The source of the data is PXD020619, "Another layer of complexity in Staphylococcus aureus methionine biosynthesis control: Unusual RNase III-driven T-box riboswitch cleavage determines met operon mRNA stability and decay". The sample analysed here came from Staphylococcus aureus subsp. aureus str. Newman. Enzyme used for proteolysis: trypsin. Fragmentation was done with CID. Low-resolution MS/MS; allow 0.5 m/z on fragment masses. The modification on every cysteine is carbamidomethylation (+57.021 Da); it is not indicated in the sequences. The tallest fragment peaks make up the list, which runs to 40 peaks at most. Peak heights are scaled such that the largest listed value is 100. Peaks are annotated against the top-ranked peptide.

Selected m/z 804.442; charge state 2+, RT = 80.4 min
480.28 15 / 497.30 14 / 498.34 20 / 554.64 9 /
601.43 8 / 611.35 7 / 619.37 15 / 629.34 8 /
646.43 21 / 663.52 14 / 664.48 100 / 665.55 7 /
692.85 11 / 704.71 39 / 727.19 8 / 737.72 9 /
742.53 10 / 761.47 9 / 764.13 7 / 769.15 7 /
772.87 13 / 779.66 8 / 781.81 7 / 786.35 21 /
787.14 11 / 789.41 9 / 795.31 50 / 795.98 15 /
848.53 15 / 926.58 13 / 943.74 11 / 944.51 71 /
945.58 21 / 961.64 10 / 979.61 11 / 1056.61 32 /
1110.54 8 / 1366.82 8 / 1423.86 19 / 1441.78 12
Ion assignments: y5 = 664.48 | y6 +D = 779.66 | y8 +LS = 979.61 | y10^2 +EE = 619.37 | y11^2 +F = 692.85 | b5 = 629.34 | b6 +L = 742.53 | b8 +SD = 944.51 | b12 = 1423.86 | y5-18 = 646.43 | y7-18 = 848.53 | y8-18 = 961.64 | y11-18 = 1366.82 | b5-18 = 611.35 | b8-18 = 926.58 | a5 = 601.43 | prec-18^2 = 795.31 | y5 M+1 = 665.55 | b8 M+1 = 945.58
Proposed sequence: SK(+8)FEELSDSLIR(+10)R(+10)
Assignment confidence: 99%
Modifications: a heavy SILAC label on K2, a heavy SILAC label on R12 and a heavy SILAC label on R13; Matched intensity: 59%; Cleavages seen: 7 of 12; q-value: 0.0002; From protein: Chaperone protein DnaK (dnaK, A6QHC3); Residues: 273-285; Protein's organism: Staphylococcus aureus; Order not fixed by the main ion series: S1-K2, S9-R12